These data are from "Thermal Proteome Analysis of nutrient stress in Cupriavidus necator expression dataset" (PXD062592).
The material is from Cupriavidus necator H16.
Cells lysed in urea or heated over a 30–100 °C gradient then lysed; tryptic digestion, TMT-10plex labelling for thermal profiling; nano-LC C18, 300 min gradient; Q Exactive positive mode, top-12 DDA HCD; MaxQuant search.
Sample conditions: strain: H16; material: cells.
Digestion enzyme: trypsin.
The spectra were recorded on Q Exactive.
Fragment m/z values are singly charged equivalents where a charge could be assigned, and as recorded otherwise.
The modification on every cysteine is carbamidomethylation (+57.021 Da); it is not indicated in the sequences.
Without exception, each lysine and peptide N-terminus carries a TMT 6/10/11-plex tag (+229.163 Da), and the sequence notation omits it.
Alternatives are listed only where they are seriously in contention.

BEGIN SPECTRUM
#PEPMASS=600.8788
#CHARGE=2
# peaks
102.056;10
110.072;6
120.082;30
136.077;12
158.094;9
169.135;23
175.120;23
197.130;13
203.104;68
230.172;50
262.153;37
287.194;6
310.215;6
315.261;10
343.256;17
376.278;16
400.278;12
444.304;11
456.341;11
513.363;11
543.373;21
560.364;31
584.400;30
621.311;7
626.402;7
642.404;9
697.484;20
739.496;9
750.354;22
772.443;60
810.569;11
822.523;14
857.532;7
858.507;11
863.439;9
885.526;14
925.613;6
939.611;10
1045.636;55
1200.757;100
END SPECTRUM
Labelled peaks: 175.12 = y1, 262.15 = y2, 858.51 = y7, 343.26 = b1, 456.34 = b2, 584.40 = b3, 697.48 = b4, 810.57 = b5, 939.61 = b6, 158.09 = y1-NH3, 315.26 = a1, 1200.76 = prec, 102.06 = Imm-E, 230.17 = whole tag
Possible identities:
1. LLQLLESR (almost certain)
Explained intensity: 42%
Bond coverage: 7 of 7
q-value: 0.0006
Observed mass: 1199.743 Da